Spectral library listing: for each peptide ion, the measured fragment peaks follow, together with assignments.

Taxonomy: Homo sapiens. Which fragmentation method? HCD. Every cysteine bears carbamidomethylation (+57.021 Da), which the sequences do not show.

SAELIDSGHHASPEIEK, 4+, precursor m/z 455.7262
129.102, 77 y1-H2O
130.086, 38 y1-NH3
131.081, 100 a2
136.061, 8
147.113, 41 y1
159.076, 60 b2
175.070, 17
175.119, 44
183.113, 6
183.149, 42
197.128, 33
199.179, 18
201.086, 8
203.065, 16
211.143, 30
215.139, 40
227.101, 8
240.133, 8
243.134, 17
258.144, 19 y2-H2O
260.195, 8
276.154, 23 y2
288.119, 45 b3
298.139, 16
308.171, 9 y5²⁺
310.115, 7
314.679, 22
351.533, 39
369.151, 7
370.216, 8
372.192, 14
389.239, 16 y3
397.145, 7 internal DSGH
401.206, 7 b4
421.729, 29
439.269, 6
449.867, 6
478.268, 27
503.292, 14
517.792, 8
518.282, 7 y4
524.263, 6 y9²⁺
526.795, 99
577.245, 6
583.339, 7
596.287, 32 y11²⁺
602.364, 9
615.337, 32 y5
628.352, 9
644.800, 16 y12-H2O²⁺
653.802, 47 y12²⁺
692.276, 6
702.363, 17 y6
710.350, 8 y13²⁺
710.849, 8 y13²⁺+i
718.327, 6
743.377, 41
744.390, 7
773.406, 22 y7
842.448, 53
910.462, 22 y8
918.372, 6
955.536, 19
956.514, 6
Assignment confidence: 0.99

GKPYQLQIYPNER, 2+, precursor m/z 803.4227
101.071, 15 imm. Q
110.071, 13
120.080, 11
129.102, 100
130.086, 8
136.075, 25 imm. Y
141.102, 7
147.112, 13
159.091, 5
169.097, 9 b2-NH3
173.129, 6
175.119, 37 y1
186.123, 26 b2
197.128, 8
201.123, 8
214.155, 8 internal QL-CO
229.118, 6
233.128, 54 internal PY-CO
242.150, 17 internal QL
254.149, 6
261.123, 37 internal PY
266.149, 9 b3-NH3
278.149, 8
288.203, 23
292.128, 11 internal YQ
299.139, 7
314.134, 5
353.181, 7
357.176, 5
389.181, 80 internal PYQ
412.200, 5
417.212, 6
448.216, 8
474.270, 7
498.229, 12 y4-NH3
502.265, 23 internal PYQL
515.256, 66 y4
519.291, 6
557.277, 6
613.300, 5
619.306, 9
630.324, 14 internal PYQLQ
661.299, 5 y5-NH3
678.319, 71 y5
702.348, 8 y11-NH3²⁺
710.863, 25 y11²⁺
743.404, 9 internal PYQLQI
758.415, 6
759.426, 7
761.394, 9
767.439, 5
791.403, 51 y6
801.441, 23
819.410, 7
902.442, 10 y7-NH3
919.461, 65 y7
1032.546, 63 y8
1143.587, 13 y9-NH3
1144.565, 9
1147.578, 5
1160.603, 36 y9
1162.600, 6
1323.669, 22 y10
1420.719, 31 y11
Assignment confidence: 0.99

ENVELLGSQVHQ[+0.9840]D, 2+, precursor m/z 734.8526
110.072, 3 imm. H
129.103, 2
136.076, 2
186.124, 12 internal NV-CO
199.073, 4
214.120, 14 internal NV
215.141, 2 internal EL-CO
216.099, 3 a2
226.083, 23 b2-H2O
229.119, 17 internal VE
237.136, 4 internal VH
243.134, 4 internal EL
244.094, 46 b2
249.161, 6
267.110, 8 internal HQ[+0.9840]
280.130, 13
297.156, 19
313.025, 3
313.189, 16
315.167, 2 a3
325.151, 36 b3-H2O
342.204, 7 internal VEL
343.163, 20 b3
357.178, 2
372.187, 2 internal GSQV
400.147, 54 y3
404.539, 3
426.197, 2
437.168, 3
452.228, 2 internal SQVH
454.195, 27 b4-H2O
455.186, 10
456.247, 7 internal NVEL
472.205, 17 b4
481.254, 3
485.272, 3
499.215, 15 y4
509.249, 11
522.272, 3
540.268, 6
550.253, 3
557.292, 4 a5
567.279, 13 b5-H2O
568.267, 6 b5-NH3
585.290, 13 b5
586.286, 3
622.333, 4
638.289, 15
681.360, 3
698.370, 2 b6
714.309, 19 y6
751.375, 10
753.316, 8 y7-H2O
771.329, 100 y7
864.462, 3
884.411, 62 y8
993.506, 3
997.500, 29 y9
1042.551, 12
1108.531, 9 y10-H2O
1126.541, 19 y10
1225.612, 6 y11
1226.610, 7 y11+i
1375.652, 2
Assignment confidence: 0.99

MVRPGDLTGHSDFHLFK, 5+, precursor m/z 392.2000
110.072, 84 imm. H
120.081, 100 imm. F
129.103, 33 y1-H2O
130.087, 22 y1-NH3
147.113, 37 y1
149.024, 67
158.100, 12
167.034, 11
167.093, 7
195.088, 14
203.122, 17 a2
216.124, 7
219.150, 50
221.129, 8
233.165, 7
239.151, 29
247.145, 11
251.152, 9
256.177, 14
260.199, 11
270.109, 15 internal PGD
272.666, 10 y4²⁺
277.119, 7
284.684, 8
285.135, 13
294.181, 36 y2
304.662, 9
330.182, 7
346.201, 32 y5²⁺
350.983, 38
382.601, 16
382.802, 13
383.002, 8
398.220, 12 internal FHL
400.864, 7
406.868, 11
407.266, 38 y3
426.210, 21 internal RPGD
432.472, 7
440.237, 7
447.228, 10 y7²⁺
457.238, 12
457.490, 14
487.191, 10
491.795, 7
515.761, 17 y8²⁺
518.303, 14
525.279, 77
535.263, 17 y9-H2O²⁺
536.309, 53
544.256, 11
544.329, 8 y4
544.773, 12
559.274, 9
568.277, 20
573.271, 7
594.796, 16 y10²⁺
600.278, 9
635.378, 28
638.368, 19
691.394, 8 y5
796.433, 8
806.423, 13 y6
893.452, 16 y7
Assignment confidence: 0.99

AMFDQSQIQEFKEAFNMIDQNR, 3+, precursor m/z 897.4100
185.091, 8
187.144, 100
197.128, 11
201.123, 26
203.084, 42 b2
213.086, 11
215.138, 42
216.097, 27 internal QS
226.118, 20
228.134, 8
242.149, 8 internal QI
243.134, 22
244.093, 12 internal DQ
244.165, 9
258.145, 8 internal KE
263.102, 11 internal FD
267.108, 11
312.156, 9
344.149, 9
359.200, 8
391.160, 10 internal FDQ
417.220, 51 y3
532.248, 31 y4
645.334, 35 y5
670.393, 10
719.345, 9
723.342, 10
733.352, 8
776.373, 30 y6
808.405, 11
812.369, 8 y13-H2O²⁺
833.409, 10
876.908, 11 y14-NH3²⁺
888.929, 20
890.413, 42 y7
941.975, 9 y15²⁺
942.461, 9
958.468, 8
980.484, 22
1037.483, 49 y8
1049.514, 24 y17²⁺
1050.000, 19
1077.520, 8
1090.519, 8 y9-H2O
1097.013, 10
1097.529, 9
1105.017, 21 y18-NH3²⁺
1105.534, 22
1108.512, 47 y9
1113.527, 8 y18²⁺
1153.548, 11
1170.540, 8
1171.560, 34
1208.592, 8
1236.581, 21
1237.564, 55 y10
1244.586, 21 y20²⁺
1245.066, 20
1245.590, 24
1365.652, 24 y11
1512.739, 25 y12
1513.719, 10
1641.767, 24 y13
1769.818, 9 y14
Assignment confidence: 0.90

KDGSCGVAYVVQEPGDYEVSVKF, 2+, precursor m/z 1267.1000
186.075, 15
204.086, 52
228.135, 9 internal VQ
230.003, 9
270.109, 19 internal PGD
294.181, 45 y2
296.186, 12
413.706, 12
480.282, 16 y4
486.589, 10
562.217, 19 internal PGDYE
661.281, 15 internal PGDYEV
697.869, 11
704.307, 60 b7
708.397, 11 y6
730.311, 10
775.338, 43 b8
803.370, 16
829.372, 12
847.383, 11
871.457, 16 y7
938.408, 68 b9
975.474, 14
1037.466, 81 b10
1136.534, 54 b11
1140.554, 79 y10
1142.571, 17
1258.110, 13 prec-H2O²⁺
1264.599, 22 b12
1269.591, 24 y11
1380.635, 17 y12-NH3
1393.635, 100 b13
1496.726, 45 y13
1596.796, 14
1758.828, 15 y15
1830.820, 12
2109.024, 11
Assignment confidence: 0.99